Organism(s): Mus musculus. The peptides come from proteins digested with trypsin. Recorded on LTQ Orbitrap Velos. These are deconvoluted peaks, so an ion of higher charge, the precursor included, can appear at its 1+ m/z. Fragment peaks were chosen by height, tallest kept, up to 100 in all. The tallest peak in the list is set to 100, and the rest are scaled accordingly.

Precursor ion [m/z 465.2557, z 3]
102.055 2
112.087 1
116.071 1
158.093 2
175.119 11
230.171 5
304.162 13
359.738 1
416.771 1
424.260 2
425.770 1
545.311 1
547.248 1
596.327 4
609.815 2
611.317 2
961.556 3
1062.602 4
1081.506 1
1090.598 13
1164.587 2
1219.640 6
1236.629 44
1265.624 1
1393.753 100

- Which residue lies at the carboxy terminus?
  R, that is, arginine.

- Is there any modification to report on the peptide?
  Yes, record a TMT 6/10/11-plex tag on the N-terminus and a TMT 6/10/11-plex tag on K2.

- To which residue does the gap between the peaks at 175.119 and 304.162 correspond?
  The residue mass of glutamate (E) is 129.043, which matches the gap of 129.043.

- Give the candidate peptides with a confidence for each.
  [+229.1629]-MK[+229.1629]ENEER
How sure: 0.99

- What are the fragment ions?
  - 175.119: y1
- 304.162: y2
- 547.248: y4
- 359.738: b2++
- 424.260: b3++
- 961.556: b4
- 1090.598: b5
- 1219.640: b6
- 158.093: y1-NH3
- 1062.602: a5
- 1393.753: p
- 102.055: imm(E)
- 112.087: imm(R-NH3)
- 230.171: cleaved tag

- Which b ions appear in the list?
  b2, b3, b4, b5 and b6.

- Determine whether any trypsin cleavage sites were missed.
  No cut occurred after K2, so the count is 1.